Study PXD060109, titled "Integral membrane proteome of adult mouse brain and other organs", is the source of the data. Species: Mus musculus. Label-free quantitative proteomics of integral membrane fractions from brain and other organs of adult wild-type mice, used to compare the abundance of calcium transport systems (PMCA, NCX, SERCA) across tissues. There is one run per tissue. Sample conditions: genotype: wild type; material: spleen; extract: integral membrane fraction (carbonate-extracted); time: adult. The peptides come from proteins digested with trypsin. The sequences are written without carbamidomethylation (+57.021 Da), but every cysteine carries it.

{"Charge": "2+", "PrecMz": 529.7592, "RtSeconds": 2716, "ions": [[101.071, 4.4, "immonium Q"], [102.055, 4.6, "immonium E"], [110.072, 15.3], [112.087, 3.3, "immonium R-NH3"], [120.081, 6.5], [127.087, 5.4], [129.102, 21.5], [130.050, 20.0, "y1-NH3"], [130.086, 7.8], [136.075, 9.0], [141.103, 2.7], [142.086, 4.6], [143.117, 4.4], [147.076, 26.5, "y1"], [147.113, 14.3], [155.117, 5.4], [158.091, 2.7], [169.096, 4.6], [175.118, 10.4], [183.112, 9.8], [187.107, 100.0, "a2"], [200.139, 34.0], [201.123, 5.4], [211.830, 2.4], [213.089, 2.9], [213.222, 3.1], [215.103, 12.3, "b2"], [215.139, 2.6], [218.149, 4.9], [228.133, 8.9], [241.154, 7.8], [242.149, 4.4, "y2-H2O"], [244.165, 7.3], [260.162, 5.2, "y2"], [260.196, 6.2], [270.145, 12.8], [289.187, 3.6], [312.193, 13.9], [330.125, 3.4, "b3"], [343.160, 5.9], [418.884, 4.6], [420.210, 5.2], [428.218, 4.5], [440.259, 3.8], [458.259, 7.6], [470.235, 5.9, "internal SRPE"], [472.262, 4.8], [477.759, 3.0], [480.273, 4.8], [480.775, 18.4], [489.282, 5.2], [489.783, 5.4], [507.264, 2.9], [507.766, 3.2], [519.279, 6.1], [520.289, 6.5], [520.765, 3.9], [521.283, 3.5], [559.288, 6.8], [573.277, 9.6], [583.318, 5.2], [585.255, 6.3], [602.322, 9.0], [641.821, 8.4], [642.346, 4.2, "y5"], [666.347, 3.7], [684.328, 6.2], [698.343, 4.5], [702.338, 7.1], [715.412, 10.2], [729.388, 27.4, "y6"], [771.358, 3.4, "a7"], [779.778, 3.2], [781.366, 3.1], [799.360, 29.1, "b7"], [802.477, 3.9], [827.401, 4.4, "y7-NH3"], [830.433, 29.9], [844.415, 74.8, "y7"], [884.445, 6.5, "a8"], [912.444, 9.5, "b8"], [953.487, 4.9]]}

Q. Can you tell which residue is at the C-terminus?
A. Glutamine [Q].

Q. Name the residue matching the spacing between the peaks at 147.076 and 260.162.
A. Gap: 113.086 | Match: leucine or isoleucine (L/I) | Residue mass: 113.084

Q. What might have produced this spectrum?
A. {"DVDSRPEIQ": "95%"}

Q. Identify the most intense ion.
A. The signal at m/z 187.107 corresponds to a2, namely the first 2 residues (DV), charge 1+, minus CO.